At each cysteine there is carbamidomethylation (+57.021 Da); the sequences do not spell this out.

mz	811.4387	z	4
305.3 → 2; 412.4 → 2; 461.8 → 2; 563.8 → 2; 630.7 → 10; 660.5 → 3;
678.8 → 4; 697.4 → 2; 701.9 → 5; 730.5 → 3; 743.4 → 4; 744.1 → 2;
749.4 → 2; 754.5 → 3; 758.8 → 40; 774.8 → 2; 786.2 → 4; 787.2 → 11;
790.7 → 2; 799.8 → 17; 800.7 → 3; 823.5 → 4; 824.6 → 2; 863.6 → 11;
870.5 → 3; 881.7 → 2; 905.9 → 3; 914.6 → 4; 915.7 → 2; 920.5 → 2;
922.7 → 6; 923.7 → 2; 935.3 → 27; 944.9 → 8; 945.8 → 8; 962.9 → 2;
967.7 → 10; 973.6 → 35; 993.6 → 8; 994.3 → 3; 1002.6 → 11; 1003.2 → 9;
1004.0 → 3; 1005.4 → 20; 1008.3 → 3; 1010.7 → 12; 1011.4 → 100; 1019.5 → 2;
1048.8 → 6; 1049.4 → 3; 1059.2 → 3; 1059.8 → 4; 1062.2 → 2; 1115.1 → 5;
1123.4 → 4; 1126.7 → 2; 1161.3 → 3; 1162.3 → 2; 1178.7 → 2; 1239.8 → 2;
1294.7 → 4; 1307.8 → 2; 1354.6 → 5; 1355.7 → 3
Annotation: 660.5 = y6; 922.7 = y8; 993.6 = y9; 799.8 = y14^2+; 863.6 = y15^2+; 630.7 = y16^3+; 1002.6 = y17^2+; 1059.2 = y18^2+; 973.6 = y25^3+; 870.5 = b8; 1126.7 = b10; 563.8 = b10^2+; 1354.6 = b12; 1161.3 = b20^2+; 754.5 = b7-NH3; 944.9 = y16^2+ or b16^2+; 923.7 = y8 iso1
Shortlist:
#1 VLLDSKDVQQIDYKLESFQAVYNKLTGK [secure, 99%]
Modifications: none
Monoisotopic mass: 3241.7234 Da
Precursor mass error: +0.7 ppm
Backbone bonds with an ion: 10 of 27
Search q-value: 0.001
Observed mass: 3241.726 Da

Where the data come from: This one is from Saccharomyces cerevisiae. The peptides come from proteins digested with trypsin. These are CID spectra acquired on LTQ Orbitrap. MS2 resolution: low (0.5 m/z tolerance).